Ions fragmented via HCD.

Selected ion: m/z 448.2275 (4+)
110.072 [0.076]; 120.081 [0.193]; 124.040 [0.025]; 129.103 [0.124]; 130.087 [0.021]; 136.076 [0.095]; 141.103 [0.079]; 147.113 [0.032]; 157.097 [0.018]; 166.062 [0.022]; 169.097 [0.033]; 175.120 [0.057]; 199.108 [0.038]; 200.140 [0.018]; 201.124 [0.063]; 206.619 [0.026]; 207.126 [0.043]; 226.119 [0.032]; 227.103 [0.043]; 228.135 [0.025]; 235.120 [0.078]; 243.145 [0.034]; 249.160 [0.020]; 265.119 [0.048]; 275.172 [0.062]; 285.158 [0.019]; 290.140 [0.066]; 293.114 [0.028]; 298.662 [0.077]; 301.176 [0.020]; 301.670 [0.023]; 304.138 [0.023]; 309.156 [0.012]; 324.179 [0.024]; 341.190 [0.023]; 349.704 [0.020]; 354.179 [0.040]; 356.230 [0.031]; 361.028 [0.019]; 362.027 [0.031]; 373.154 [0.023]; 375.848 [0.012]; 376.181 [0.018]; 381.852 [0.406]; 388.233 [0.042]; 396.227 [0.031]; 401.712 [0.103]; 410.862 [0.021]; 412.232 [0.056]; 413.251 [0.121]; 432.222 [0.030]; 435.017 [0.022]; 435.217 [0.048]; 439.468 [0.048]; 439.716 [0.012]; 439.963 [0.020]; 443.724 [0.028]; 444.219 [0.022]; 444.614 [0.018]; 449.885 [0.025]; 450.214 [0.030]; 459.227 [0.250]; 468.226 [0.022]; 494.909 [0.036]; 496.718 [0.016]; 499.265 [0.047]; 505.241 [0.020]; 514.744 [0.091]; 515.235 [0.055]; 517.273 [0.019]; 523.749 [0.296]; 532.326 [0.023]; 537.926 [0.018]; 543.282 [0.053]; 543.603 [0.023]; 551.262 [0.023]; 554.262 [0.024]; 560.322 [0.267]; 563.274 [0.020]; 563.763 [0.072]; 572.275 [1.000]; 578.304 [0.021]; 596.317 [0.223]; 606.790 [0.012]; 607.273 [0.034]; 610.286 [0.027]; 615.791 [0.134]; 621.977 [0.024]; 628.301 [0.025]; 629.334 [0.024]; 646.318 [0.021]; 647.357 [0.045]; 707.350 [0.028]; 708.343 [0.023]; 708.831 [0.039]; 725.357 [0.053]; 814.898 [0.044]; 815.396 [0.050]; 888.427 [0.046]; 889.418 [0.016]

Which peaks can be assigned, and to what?
120.081 (Imm-F), 175.120 (y_1), 199.108 (int PE-CO), 200.140 (int NL-CO), 226.119 (b_2-NH3), 227.103 (int PE), 228.135 (int NL), 243.145 (b_2), 285.158 (int NLG), 324.179 (b_6++), 356.230 (b_3), 381.852 (y_9+++), 388.233 (y_3), 396.227 (b_4-NH3), 401.712 (y_6++), 410.862 (y_10+++), 413.251 (b_4), 432.222 (int NLGF), 443.724 (p-H2O++++), 459.227 (y_7++), 468.226 (b_12+++), 499.265 (y_4-H2O), 514.744 (y_8-H2O++), 515.235 (y_8-NH3++), 517.273 (y_4), 523.749 (y_8++), 532.326 (a_5), 560.322 (b_5), 563.274 (y_9-H2O++), 563.763 (y_9-NH3++), 572.275 (y_9++), 606.790 (y_10-H2O++), 607.273 (y_10-NH3++), 615.791 (y_10++), 628.301 (y_5-H2O), 646.318 (y_5), 647.357 (b_6), 708.831 (y_12-H2O++)

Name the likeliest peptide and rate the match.
KNLGFSPEDREENVR
Confidence in the match: very high
Next best: nothing close
Probable co-eluting peptide: PAGM(+15.99)PHPETGKDLYEPSHGAK, 5+, precursor 447.82. Ions: 147.113 (y_1), 169.097 (b_2), 275.172 (y_3), 373.154 (b_4), 412.232 (y_4), 596.317 (y_6), 725.357 (y_7), 888.427 (y_8)